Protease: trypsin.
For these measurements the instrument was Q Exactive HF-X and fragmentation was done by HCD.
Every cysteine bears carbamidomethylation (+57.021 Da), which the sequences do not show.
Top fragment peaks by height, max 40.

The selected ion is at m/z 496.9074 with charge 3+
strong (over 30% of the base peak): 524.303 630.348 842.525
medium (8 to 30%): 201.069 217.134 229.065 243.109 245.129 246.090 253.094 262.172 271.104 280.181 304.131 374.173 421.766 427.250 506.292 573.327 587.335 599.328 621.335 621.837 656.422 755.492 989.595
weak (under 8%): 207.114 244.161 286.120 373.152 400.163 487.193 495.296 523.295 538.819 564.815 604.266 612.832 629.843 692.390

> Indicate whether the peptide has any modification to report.
Yes, report phosphorylation on S3, a SILAC label on K8 and a SILAC label on K12.

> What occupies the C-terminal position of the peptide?
It is lysine (K).

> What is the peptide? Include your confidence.
MNS(ph)SFSVK(+4)PFEK(+4) (95%); else MNSS(ph)FSVK(+4)PFEK(+4) (5%)
Localization is not certain.

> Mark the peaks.
internal PF-CO (217.134) | b2-NH3 (229.065) | internal PF (245.129) | b2 (246.090) | y2-H2O (262.172) | y2 (280.181) | internal PFE (374.173) | y7^2 (421.766) | y3 (427.250) | y8^2 (495.296) | y4-H2O (506.292) | y4 (524.303) | y9^2 (538.819) | y10-H3PO4^2 (573.327) | y11-H3PO4^2 (630.348) | y5 (656.422) | y6 (755.492) | y7 (842.525) | y8 (989.595)

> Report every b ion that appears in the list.
b2.

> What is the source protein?
C-myc promoter-binding protein (DENND4A, Q7Z401), residues 1149 to 1160.

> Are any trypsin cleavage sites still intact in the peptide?
None.